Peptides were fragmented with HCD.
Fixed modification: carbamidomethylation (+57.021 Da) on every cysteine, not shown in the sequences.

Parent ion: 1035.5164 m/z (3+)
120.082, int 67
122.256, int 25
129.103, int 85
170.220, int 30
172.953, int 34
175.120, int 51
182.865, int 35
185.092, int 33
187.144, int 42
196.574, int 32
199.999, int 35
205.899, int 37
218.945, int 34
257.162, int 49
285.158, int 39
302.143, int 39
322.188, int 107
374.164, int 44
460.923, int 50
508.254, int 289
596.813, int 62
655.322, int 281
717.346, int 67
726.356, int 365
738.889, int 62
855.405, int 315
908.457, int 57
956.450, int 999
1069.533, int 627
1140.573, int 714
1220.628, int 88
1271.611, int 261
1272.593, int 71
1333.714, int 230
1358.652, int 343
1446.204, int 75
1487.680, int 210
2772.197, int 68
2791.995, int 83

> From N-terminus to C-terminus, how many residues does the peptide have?
Peptide length = 29 residues.

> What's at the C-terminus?
That is arginine (R).

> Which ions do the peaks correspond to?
{"y1 +R": 175.120, "y2 +F": 322.188, "y4 +GE": 508.254, "y5 +F": 655.322, "y6 +A": 726.356, "y7 +E": 855.405, "y8 +T": 956.450, "y9 +I": 1069.533, "y10 +A": 1140.573, "y11 +M": 1271.611, "y12 +S": 1358.652, "y13 +E": 1487.680, "b7": 717.346, "b11": 1220.628, "b12 +L": 1333.714, "b18-H2O 2+": 908.457, "a2": 187.144, "internal LGGG": 285.158, "imm(F)": 120.082}

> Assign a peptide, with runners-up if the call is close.
ITTGSQEFDKLLGGGIESMAITEAFGEFR, probability 99%

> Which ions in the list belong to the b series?
b7, b11 and b12.